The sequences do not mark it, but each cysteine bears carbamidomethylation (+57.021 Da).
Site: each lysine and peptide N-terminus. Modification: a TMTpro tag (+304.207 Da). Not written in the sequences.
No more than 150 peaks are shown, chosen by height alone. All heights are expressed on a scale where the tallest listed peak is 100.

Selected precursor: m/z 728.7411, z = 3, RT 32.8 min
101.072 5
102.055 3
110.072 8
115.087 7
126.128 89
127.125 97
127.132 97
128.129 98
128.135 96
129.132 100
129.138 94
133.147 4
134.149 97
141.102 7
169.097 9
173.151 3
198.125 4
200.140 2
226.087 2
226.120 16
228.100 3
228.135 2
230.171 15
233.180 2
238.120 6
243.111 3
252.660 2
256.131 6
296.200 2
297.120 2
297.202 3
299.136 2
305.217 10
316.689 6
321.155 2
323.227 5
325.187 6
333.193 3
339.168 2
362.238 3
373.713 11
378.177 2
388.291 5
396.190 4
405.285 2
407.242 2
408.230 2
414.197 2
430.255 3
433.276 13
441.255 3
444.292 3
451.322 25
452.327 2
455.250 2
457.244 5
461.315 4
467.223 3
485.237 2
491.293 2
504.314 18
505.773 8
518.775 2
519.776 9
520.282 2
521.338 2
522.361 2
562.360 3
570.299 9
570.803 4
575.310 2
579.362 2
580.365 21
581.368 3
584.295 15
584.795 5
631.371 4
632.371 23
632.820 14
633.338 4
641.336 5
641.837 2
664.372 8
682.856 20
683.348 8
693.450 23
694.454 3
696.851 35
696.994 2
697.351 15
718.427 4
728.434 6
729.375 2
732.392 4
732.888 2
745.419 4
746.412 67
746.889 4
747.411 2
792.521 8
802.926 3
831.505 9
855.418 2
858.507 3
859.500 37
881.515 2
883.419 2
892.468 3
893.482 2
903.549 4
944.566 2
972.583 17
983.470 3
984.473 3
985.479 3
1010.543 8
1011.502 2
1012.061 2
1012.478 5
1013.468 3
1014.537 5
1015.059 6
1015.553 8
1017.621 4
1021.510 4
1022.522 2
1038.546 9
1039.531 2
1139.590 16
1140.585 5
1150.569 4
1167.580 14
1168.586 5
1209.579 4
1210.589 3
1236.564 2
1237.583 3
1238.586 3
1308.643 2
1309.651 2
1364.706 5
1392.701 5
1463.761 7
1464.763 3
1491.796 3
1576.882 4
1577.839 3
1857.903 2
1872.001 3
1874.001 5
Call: RYGPMEEPQVIEK 0.99
Mods: only the fixed ones | Formula: C85[13C]14H160N20[15N]4O28S | Calculated monoisotopic mass: 2183.1906 Da | Precursor error: +5.0 ppm | Intensity explained: 65% | Bonds covered: 9 of 12 | Organism: Mus musculus | Neutral mass: 2183.201 Da
Annotation: imm(Q) at 101.072, imm(E) at 102.055, tag reporter at 126.128, tag reporter at 127.125, tag reporter at 127.132, tag reporter at 128.129, tag reporter at 128.135, tag reporter at 129.132, tag reporter at 129.138, tag reporter at 133.147, tag reporter at 134.149, tag ion at 305.217, internal PQV at 325.187, y1 at 451.322, y1 isotope at 452.327, b5(2+) at 455.250, b1 at 461.315, b6(2+) at 519.776, b6(2+) isotope at 520.282, y2-H2O at 562.360, y2 at 580.365, y2 isotope at 581.368, b7(2+) at 584.295, b7(2+) isotope at 584.795, b8(2+) at 632.820, b3-NH3 at 664.372, y3 at 693.450, y3 isotope at 694.454, b9(2+) at 696.851, b9(2+) isotope at 697.351, y4 at 792.521, b11(2+) at 802.926, b5-NH3 at 892.468, y5-NH3 at 903.549, a6 at 1010.543, y6 at 1017.621, b6-NH3 at 1021.510, b6-NH3 isotope at 1022.522, b6 at 1038.546, a7 at 1139.590, a7 isotope at 1140.585, b7-NH3 at 1150.569, b7 at 1167.580, b7 isotope at 1168.586, a9 at 1364.706, b9 at 1392.701

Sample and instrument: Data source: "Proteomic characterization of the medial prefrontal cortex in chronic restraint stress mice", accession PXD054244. Derived from Mus musculus. Sample conditions: material: medial prefrontal cortex. Digestion: trypsin. MS instrument: Orbitrap Fusion Lumos.